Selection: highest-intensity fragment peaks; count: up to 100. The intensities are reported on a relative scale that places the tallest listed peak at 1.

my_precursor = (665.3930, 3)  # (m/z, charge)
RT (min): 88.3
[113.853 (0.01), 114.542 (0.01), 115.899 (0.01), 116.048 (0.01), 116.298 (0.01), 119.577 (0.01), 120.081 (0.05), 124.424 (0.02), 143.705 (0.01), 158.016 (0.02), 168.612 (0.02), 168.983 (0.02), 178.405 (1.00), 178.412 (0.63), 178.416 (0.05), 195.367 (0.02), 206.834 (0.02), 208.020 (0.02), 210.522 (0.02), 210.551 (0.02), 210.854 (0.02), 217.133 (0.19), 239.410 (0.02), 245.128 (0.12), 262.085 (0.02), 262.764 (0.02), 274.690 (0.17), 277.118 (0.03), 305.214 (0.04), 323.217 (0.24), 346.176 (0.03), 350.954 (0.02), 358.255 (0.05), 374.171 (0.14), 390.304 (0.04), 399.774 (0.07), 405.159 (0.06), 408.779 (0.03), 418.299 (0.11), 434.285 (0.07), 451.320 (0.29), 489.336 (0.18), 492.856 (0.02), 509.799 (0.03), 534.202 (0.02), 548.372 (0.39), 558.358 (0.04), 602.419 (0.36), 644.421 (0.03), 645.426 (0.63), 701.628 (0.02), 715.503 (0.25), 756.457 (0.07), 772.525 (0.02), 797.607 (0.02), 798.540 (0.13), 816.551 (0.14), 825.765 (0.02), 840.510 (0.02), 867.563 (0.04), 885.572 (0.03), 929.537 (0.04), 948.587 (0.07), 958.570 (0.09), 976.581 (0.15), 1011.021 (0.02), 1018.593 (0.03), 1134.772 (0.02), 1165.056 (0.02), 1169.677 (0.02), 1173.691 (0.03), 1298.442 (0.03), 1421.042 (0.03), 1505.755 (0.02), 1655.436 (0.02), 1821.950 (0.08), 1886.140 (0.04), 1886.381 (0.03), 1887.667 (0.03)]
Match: (tmtpro)-IAILTC(cam)PFEPPK(tmtpro) [99%]
Mods: a TMTpro tag on the N-terminus, carbamidomethylation on C6 and a TMTpro tag on K12 | Formula: C81[13C]14H154N16[15N]4O23S | Intensity explained: 58% | Precursor neutral mass: 1993.157 Da
Peak annotations: immonium F (120.081), int. PF-CO (217.133), int. PF (245.128), int. TC(cam) (262.085), y2 2+ (274.690), int. FE (277.118), cleaved tag (305.214), y3 2+ (323.217), int. PFE (374.171), a1 (390.304), int. C(cam)PF (405.159), b1 (418.299), y1 (451.320), b2 (489.336), y6 2+ (509.799), int. C(cam)PFE (534.202), y2 (548.372), b3 (602.419), y3 (645.426), b4 (715.503), y4-H2O (756.457), b5-H2O (798.540), b5 (816.551), a6 (948.587), b6-H2O (958.570), b6 (976.581), y6 (1018.593)

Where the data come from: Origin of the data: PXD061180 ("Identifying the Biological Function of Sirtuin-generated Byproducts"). The specimen is from Homo sapiens. Sample conditions: strain: HCT116; material: cell lysate; extract: soluble fraction after 48-58 °C heat gradient; multiplexed treatments: water control, O-acetyl-ADP-ribose, ADP-ribose, nicotinamide, NAD, AMP (1 mM each). Proteins were cut into peptides with trypsin. Data were collected with HCD fragmentation on Orbitrap Fusion Lumos.